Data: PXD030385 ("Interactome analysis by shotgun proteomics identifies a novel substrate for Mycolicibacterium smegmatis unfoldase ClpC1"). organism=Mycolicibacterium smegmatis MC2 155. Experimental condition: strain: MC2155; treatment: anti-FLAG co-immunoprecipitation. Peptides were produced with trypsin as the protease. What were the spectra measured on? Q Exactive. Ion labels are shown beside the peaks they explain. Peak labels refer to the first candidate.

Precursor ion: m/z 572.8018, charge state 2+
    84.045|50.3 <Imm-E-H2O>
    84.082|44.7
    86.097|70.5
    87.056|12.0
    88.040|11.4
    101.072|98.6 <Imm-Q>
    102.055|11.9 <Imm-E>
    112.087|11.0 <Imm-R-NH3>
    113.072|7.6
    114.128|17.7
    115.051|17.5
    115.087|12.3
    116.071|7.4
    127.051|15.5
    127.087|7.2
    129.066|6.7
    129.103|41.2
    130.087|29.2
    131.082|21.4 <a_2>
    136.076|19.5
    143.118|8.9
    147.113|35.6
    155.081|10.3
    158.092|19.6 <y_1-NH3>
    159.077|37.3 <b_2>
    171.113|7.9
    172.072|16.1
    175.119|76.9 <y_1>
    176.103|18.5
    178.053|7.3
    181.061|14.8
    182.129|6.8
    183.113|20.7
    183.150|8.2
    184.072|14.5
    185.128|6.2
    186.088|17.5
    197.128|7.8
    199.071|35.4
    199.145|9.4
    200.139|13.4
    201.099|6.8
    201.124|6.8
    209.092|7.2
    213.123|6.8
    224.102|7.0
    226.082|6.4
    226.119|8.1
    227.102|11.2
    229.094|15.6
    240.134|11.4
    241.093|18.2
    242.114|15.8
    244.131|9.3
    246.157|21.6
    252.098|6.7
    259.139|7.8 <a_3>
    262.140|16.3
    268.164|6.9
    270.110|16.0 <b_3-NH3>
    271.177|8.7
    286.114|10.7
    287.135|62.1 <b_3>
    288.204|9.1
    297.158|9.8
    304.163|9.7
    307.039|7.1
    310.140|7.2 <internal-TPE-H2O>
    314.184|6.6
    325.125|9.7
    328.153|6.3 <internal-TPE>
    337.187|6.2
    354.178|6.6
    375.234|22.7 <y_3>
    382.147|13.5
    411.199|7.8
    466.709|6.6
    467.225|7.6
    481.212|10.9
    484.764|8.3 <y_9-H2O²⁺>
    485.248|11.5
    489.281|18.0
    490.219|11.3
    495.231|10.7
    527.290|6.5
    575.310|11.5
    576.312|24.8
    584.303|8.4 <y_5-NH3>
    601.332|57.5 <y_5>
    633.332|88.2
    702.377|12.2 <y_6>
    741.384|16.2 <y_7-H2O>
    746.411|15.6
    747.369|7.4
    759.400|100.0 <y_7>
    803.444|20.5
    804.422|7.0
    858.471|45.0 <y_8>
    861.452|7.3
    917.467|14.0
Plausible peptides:
1. TGQVGTPETVR (0.99)
Modifications: none
Chemical formula: C47H81N15O18
Calculated mass: 1143.5884 Da
Precursor error: +0.6 ppm
Explained intensity: 38%
Bond coverage: 7 of 10
Protein match: X-Pro dipeptidyl-peptidase-like protein (MSMEI_2581, I7G909)
Protein's organism: Mycolicibacterium smegmatis
Observed mass: 1143.589 Da
Order not fixed by the main ion series: T1-G2, P7-E8, T9-V10